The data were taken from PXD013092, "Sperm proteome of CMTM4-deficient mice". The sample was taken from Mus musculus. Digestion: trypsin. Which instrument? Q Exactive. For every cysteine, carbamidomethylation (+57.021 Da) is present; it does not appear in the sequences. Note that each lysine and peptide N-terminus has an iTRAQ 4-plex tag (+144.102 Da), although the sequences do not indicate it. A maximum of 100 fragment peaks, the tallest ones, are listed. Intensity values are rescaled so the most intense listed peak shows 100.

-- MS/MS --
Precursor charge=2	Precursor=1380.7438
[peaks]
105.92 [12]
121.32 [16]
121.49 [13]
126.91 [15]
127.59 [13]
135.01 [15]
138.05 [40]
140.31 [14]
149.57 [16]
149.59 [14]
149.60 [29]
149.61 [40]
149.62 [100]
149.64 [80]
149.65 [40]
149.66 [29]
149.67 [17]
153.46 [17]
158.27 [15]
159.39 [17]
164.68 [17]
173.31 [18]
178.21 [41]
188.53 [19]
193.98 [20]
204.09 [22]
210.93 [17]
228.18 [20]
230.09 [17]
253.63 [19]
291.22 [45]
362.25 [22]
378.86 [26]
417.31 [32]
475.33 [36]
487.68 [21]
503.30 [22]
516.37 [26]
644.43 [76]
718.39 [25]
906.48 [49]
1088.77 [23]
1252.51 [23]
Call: KVQPPAADMNQLFWDQQLAK
Confidence: 90%
Other candidates: nothing close
PTMs: only the fixed ones
Share of listed intensity explained: 20%
Backbone bonds with an ion: 6 of 19
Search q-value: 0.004
Protein: GLIPR1-like protein 1 (Glipr1l1, Q9DAG6)
Species: Mus musculus
Fragment matches: 291.22 is y1; 362.25 is y2; 417.31 is b1; 475.33 is y3; 516.37 is b2; 644.43 is b3